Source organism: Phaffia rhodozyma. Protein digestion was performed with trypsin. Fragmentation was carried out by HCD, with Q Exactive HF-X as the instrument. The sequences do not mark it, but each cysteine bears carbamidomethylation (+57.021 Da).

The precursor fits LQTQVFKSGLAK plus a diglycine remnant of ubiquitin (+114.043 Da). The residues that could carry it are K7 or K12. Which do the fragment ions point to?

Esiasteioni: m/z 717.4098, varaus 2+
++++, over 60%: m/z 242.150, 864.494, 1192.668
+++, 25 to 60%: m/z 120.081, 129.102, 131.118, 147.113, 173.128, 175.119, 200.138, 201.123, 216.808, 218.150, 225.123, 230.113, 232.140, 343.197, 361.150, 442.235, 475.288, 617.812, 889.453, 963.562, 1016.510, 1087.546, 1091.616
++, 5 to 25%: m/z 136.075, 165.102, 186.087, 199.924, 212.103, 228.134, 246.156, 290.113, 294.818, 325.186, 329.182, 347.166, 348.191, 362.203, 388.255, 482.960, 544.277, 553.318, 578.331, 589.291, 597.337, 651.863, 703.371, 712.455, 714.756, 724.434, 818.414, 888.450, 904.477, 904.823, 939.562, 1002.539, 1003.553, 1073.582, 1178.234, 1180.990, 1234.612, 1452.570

The site that agrees with y1 at 147.113, y2 at 218.150 and y5 at 475.288 is K7 and not K12. The peptide is LQTQVFK[GG]SGLAK; the site is K7.

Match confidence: 99%
Peak identities: imm. F at 120.081 | y1-H2O at 129.102 | y1 at 147.113 | y2-H2O at 200.138 | y2-NH3 at 201.123 | y2 at 218.150 | b2-NH3 at 225.123 | b2 at 242.150 | b3-H2O at 325.186 | int. TQV at 329.182 | b3 at 343.197 | y4 at 388.255 | y5 at 475.288 | y11-H2O^2 at 651.863 | y7 at 864.494 | y8 at 963.562 | y9 at 1091.616 | y10 at 1192.668